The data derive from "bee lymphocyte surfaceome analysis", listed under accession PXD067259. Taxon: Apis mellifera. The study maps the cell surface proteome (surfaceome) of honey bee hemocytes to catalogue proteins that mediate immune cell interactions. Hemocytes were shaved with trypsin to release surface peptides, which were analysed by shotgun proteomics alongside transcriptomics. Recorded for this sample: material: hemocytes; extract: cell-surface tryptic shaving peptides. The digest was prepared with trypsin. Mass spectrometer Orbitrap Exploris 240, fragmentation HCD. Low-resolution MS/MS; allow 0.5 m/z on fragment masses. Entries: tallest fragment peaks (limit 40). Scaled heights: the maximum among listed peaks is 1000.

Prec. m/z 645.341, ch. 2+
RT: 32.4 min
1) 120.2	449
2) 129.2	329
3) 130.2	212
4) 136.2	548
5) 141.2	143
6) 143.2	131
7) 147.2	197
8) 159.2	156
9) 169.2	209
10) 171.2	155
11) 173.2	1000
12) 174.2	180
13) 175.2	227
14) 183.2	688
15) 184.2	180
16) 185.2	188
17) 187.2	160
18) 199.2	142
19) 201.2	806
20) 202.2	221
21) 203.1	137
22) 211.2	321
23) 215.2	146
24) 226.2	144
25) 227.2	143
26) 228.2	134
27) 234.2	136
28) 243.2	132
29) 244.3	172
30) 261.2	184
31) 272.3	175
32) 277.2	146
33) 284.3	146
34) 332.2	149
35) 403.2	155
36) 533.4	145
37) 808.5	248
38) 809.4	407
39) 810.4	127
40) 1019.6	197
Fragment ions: 147.2 (y1) | 261.2 (y2) | 332.2 (y3) | 403.2 (y4) | 808.5 (y7) | 201.2 (b2) | 272.3 (b3) | 129.2 (y1-H2O) | 243.2 (y2-H2O) | 183.2 (b2-H2O) | 173.2 (a2) | 244.3 (a3) | 120.2 (Imm-F)
Sequences that fit: {"SLAPIFEEAANK": "99%"}
Modified residues: none
Calculated mass: 1288.6663 Da
Matched intensity: 47%
Bond coverage: 7 of 11
Specificity: one end was not made by the enzyme
Residues whose order the peaks leave open: S1-L2, P4-I5, F6-E8